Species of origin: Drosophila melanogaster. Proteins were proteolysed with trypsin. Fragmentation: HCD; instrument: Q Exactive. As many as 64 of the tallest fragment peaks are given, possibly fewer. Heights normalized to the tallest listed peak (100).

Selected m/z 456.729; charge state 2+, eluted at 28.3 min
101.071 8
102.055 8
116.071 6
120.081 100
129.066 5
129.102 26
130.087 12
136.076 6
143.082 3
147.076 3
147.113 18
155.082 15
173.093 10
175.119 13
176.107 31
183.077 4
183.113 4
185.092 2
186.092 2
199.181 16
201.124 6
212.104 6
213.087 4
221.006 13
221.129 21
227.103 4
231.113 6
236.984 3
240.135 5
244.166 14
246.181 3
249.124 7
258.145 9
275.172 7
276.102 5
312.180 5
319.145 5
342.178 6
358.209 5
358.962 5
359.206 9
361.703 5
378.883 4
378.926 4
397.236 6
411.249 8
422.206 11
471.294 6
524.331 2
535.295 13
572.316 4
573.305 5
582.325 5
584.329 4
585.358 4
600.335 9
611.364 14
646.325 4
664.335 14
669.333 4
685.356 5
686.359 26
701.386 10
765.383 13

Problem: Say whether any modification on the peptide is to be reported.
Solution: Yes, this peptide carries oxidation on M5.

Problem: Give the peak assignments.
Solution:
147.113	y1
275.172	y2
422.206	y3
535.295	y4
664.335	y5
765.383	y6
249.124	b2
129.102	y1-H2O
130.087	y1-NH3
258.145	y2-NH3
358.209	y3-CH4SO
471.294	y4-CH4SO
600.335	y5-CH4SO
646.325	y5-H2O
701.386	y6-CH4SO
231.113	b2-H2O
221.129	a2
101.071	immonium Q
102.055	immonium E
120.081	immonium F

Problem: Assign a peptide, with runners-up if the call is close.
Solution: FTEIM[Oxidation]QK
Conf.: 0.99

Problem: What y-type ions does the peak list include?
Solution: y1, y2, y3, y4, y5 and y6.

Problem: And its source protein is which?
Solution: Serine/threonine-protein kinase PRP4 homolog (Prp4k, X2JAG8), residues 86 to 92.

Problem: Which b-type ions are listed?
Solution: b2.

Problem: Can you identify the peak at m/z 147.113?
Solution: m/z: 147.113 | Ion: y1 | Description: the last residue (K), charge 1+